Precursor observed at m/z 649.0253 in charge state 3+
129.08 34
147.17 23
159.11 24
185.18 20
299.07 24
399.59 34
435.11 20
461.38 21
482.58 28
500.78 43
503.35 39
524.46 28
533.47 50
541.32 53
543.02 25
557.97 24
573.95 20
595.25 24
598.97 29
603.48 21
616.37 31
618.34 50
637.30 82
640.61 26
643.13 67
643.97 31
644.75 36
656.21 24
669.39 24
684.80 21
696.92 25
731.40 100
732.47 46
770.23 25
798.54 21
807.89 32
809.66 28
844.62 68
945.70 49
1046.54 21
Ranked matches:
1. (carb)-VRIEKETTTIIDGLGEK (high, 90%)
Mods: carbamylation on the N-terminus; Calculated monoisotopic mass: 1944.0528 Da; Intensity explained: 48%; Measured neutral mass: 1944.054 Da; Residues whose order the peaks leave open: V1-E4, G13-E16
Fragment matches:
147.17: y1
503.35: y5
618.34: y6
731.40: y7
844.62: y8
945.70: y9
1046.54: y10
541.32: b4
669.39: b5
798.54: b6
500.78: b8++
129.08: y1-H2O
598.97: b10-H2O++
643.13: precursor-H2O+++
732.47: y7 13C

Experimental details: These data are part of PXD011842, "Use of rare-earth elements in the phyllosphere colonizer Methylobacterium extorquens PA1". The sample under study is from Methylorubrum extorquens PA1. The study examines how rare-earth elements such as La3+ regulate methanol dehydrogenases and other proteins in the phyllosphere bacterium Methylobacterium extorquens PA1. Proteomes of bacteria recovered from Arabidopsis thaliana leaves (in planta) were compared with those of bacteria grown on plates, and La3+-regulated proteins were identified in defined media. Protease for the digest: trypsin. Run on Orbitrap Fusion, fragmented with HCD. MS2 resolution: low (0.5 m/z tolerance).